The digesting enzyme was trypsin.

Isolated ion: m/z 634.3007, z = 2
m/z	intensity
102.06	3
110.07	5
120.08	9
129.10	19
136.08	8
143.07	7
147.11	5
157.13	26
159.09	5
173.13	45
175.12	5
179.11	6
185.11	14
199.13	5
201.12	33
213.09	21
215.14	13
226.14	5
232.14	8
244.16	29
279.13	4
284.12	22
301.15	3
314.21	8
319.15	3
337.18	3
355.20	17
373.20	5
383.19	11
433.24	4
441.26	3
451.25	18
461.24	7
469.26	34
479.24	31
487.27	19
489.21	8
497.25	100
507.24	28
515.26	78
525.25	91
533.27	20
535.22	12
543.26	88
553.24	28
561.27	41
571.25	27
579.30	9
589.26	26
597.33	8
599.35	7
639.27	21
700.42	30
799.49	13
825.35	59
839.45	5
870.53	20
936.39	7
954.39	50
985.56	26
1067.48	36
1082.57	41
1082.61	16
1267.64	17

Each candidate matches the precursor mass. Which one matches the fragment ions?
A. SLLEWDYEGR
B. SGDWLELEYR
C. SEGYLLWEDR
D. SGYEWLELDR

Answer: A, SLLEWDYEGR. Totals of matched b and y ions: 8 for A, 1 for B, 1 for C and 1 for D.

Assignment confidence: almost certain
Fragment assignments:
m/z 175.12: y1
m/z 232.14: y2
m/z 639.27: y5
m/z 825.35: y6
m/z 954.39: y7
m/z 1067.48: y8
m/z 201.12: b2
m/z 314.21: b3
m/z 936.39: y7-18
m/z 173.13: a2
m/z 102.06: E immonium
m/z 136.08: Y immonium
m/z 159.09: W immonium